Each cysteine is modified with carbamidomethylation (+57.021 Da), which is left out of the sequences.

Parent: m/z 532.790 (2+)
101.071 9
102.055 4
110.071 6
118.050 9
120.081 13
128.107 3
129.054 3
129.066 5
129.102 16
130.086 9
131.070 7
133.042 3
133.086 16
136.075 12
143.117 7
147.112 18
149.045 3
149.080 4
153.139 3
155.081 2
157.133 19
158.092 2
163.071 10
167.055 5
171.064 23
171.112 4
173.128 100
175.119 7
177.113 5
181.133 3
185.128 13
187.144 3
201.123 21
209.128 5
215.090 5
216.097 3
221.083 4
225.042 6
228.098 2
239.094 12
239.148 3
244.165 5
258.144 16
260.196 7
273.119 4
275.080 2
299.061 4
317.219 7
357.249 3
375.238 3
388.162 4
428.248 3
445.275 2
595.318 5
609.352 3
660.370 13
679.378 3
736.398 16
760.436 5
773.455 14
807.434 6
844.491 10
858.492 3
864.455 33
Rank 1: SLGAGFSQGLK
Assignment confidence: 0.99
Modifications: none; Elemental formula: C47H77N13O15; Intensity explained: 52%; Cleavages seen: 8 of 10; Protein match: Proline-, glutamic acid- and leucine-rich protein 1 (PELP1, Q8IZL8); Residues: 245-255; Protein's organism: Homo sapiens; Measured neutral mass: 1063.565 Da
Identified fragments: [(147.112, "y1+ +K"), (260.196, "y2+ +L"), (317.219, "y3+ +G"), (445.275, "y4+ +Q"), (679.378, "y6+ +FS"), (736.398, "y7+ +G"), (807.434, "y8+ +A"), (864.455, "y9+ +G"), (201.123, "b2+ +SL"), (258.144, "b3+ +G"), (129.102, "y1-H2O+"), (130.086, "y1-NH3+"), (428.248, "y4-NH3+"), (173.128, "a2+"), (129.066, "internal GA"), (143.117, "internal LG-CO"), (171.112, "internal LG"), (216.097, "internal SQ"), (273.119, "internal SQG"), (101.071, "imm Q"), (120.081, "imm F")]

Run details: Source organism: Homo sapiens. Conditions of this sample: run type: fraction series; strain: HCCLM3; material: cells; health: hepatocellular carcinoma; method: Q Exactive, data-dependent LC-MS/MS. Frag. method: HCD.